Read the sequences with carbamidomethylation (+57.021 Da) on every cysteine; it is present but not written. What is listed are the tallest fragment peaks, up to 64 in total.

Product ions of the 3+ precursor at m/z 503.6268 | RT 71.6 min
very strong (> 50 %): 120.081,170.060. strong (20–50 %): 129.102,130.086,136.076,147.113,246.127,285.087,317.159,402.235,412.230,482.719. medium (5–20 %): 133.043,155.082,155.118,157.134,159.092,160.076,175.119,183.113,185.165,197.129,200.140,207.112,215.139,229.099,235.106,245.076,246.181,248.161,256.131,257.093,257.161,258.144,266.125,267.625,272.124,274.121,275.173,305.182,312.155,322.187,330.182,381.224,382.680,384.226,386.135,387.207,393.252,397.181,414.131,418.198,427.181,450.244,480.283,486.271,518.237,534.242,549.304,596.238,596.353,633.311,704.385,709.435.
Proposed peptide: CLIVSNLLAIHQK (firm)
Modified residues: only the fixed ones; Molecular formula: C67H117N19O18S; Precursor mass error: +2.7 ppm; Matched intensity: 29%; Backbone bonds with an ion: 8 of 12; Residues the ladder does not order: C1-L2, S5-L7, A9-I10
Ion assignments:
- 129.102: y1-H2O
- 130.086: y1-NH3
- 133.043: a1
- 147.113: y1
- 246.127: a2
- 257.161: y2-H2O
- 258.144: y2-NH3
- 274.121: b2
- 275.173: y2
- 322.187: int AIH
- 387.207: b3
- 412.230: y3
- 450.244: int AIHQ
- 486.271: b4
- 596.353: y5
- 709.435: y6

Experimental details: Organism of origin: Treponema denticola ATCC 35405. Sample conditions: strain: ATCC 35405. The peptides come from proteins digested with trypsin. The instrument was Q Exactive, and the fragmentation method was HCD.